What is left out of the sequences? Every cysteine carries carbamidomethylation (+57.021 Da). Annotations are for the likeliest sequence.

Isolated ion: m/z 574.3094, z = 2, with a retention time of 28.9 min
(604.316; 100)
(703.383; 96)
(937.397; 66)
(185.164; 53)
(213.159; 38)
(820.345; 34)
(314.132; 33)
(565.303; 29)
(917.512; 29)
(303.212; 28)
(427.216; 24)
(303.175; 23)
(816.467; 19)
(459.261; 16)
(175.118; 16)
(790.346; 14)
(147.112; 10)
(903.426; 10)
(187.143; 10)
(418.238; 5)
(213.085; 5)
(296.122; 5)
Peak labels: 147.112 (y(1)), 185.164 (int. LV-CO), 213.085 (b(2)-H2O), 213.159 (int. LV), 303.212 (y(2)), 314.132 (b(3)-H2O), 418.238 (y(3)), 427.216 (b(4)-H2O), 459.261 (y(7)++), 565.303 (p-H2O++), 604.316 (y(4)), 703.383 (y(5)), 816.467 (y(6)), 917.512 (y(7))
Candidate: ETTLVWDRK
Conf.: 0.99
Other contenders: -
Mods: none
Elemental formula: C51H82N14O16
Monoisotopic mass: 1146.6033 Da
Intensity explained: 73%
Bonds covered: 7 of 8
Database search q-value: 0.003

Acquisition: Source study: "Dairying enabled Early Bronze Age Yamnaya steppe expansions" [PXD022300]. Ancient dental calculus from individuals of the western Eurasian steppe, from the Eneolithic to the Late Bronze Age, was analysed by shotgun palaeoproteomics. The aim was to detect dietary milk proteins and their animal source, and to test whether dairying began at the start of the Early Bronze Age. Each run is one individual's calculus extract. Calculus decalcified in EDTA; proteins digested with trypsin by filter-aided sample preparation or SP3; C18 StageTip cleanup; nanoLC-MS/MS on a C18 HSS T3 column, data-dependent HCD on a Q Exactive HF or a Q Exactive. Recorded for this sample: organism: Homo sapiens; material: dental calculus (ancient). The digestion used trypsin. Instrument: Q Exactive HF.